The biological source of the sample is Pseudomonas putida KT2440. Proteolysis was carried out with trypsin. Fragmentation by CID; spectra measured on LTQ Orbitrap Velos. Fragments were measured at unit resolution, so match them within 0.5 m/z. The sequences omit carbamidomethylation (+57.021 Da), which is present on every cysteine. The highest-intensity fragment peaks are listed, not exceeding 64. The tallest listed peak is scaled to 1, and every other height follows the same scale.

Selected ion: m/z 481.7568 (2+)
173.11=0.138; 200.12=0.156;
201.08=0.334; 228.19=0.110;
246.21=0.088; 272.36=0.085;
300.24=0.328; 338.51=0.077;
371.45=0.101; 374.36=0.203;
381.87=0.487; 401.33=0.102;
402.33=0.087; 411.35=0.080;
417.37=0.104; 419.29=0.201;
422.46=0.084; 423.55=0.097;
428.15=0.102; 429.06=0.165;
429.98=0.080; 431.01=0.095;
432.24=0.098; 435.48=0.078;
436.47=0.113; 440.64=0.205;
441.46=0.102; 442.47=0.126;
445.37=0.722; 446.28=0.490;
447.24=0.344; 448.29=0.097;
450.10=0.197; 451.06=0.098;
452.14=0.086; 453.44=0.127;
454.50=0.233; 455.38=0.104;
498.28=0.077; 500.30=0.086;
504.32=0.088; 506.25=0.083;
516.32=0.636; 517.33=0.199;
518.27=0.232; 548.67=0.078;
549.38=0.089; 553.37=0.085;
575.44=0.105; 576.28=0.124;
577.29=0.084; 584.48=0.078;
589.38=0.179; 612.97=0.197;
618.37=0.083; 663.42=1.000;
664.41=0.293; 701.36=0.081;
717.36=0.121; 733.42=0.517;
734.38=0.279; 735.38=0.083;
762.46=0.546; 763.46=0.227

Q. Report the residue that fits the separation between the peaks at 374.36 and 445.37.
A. gap=71.01; residue=alanine (A); residue mass=71.04

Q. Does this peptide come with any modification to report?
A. None to report.

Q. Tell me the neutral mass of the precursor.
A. It comes to 961.499 Da, via (m/z − 1.00728) × 2.

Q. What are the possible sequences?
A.
  AEVFAAQAR	0.90

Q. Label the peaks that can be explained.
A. 173.11: a2, 201.08: b2, 228.19: y2-H2O, 246.21: y2, 300.24: b3, 374.36: y3, 381.87: y7^2, 445.37: y4, 498.28: y5-H2O, 500.30: b5-H2O, 516.32: y5, 517.33: y5+i, 518.27: b5, 589.38: b6, 663.42: y6, 664.41: y6+i, 717.36: b7, 762.46: y7, 763.46: y7+i